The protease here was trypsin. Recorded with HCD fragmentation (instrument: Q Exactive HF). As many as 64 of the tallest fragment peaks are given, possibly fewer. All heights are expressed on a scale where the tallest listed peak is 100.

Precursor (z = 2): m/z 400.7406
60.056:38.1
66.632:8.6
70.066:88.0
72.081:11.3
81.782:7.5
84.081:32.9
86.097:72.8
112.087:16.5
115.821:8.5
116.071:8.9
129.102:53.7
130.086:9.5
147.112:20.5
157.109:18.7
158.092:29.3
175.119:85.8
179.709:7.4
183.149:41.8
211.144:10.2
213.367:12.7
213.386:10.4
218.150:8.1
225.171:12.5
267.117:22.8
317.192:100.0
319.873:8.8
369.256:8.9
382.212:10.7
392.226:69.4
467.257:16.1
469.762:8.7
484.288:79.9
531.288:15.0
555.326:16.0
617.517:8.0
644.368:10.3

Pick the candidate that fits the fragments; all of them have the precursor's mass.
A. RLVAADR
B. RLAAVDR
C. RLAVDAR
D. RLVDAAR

D = RLVDAAR. A count of matched b and y ions gives 4 for A, 3 for B, 4 for C and 7 for D.

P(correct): 0.98
Annotation: immonium V 72.081, immonium L/I 86.097, immonium R-NH3 112.087, y1-H2O 157.109, y1-NH3 158.092, y1 175.119, y3 317.192, b3 369.256, parent-NH3++ 392.226, b4-NH3 467.257, b4 484.288, y5 531.288, b5 555.326, y6 644.368